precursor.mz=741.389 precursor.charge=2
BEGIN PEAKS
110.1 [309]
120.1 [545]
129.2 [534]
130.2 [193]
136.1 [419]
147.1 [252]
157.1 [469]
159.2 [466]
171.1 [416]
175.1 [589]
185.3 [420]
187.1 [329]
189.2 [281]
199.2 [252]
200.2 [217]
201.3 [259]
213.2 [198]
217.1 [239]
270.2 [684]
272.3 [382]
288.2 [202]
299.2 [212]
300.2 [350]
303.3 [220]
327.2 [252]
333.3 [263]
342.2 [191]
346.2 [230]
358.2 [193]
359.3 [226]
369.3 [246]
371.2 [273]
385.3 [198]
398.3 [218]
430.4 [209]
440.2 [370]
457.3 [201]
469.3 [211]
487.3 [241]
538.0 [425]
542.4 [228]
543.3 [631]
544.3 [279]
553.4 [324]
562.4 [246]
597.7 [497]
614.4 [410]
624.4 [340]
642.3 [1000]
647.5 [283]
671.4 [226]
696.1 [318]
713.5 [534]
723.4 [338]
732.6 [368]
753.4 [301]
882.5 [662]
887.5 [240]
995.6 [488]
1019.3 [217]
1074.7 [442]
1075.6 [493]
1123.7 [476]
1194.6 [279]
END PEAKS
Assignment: STVAGALEEALHQR
Conf.: 99%
Mods: none | Elemental formula: C62H104N20O22 | Monoisotopic mass: 1480.7634 Da | Explained intensity: 38% | Bonds covered: 11 of 13 | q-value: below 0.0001 | Neutral mass: 1480.763 Da | Order not shown by the fragments: S1-T2, G5-A6
Fragment annotation: 175.1 -> y1 | 303.3 -> y2 | 440.2 -> y3 | 553.4 -> y4 | 624.4 -> y5 | 753.4 -> y6 | 882.5 -> y7 | 995.6 -> y8 | 1123.7 -> y10 | 562.4 -> y10^2 | 1194.6 -> y11 | 647.5 -> y12^2 | 189.2 -> b2 | 288.2 -> b3 | 359.3 -> b4 | 487.3 -> b6 | 157.1 -> y1-H2O | 171.1 -> b2-H2O | 270.2 -> b3-H2O | 342.2 -> b4-NH3 | 398.3 -> b5-H2O | 469.3 -> b6-H2O | 732.6 -> p-H2O^2 | 110.1 -> immonium H

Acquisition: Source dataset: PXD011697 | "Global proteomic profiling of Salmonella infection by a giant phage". The biological material was derived from Salmonella phage SPN3US. Digestion was done with trypsin. Spectrometer: Orbitrap Fusion Lumos. The fragment scans are low resolution (about ±0.5 m/z).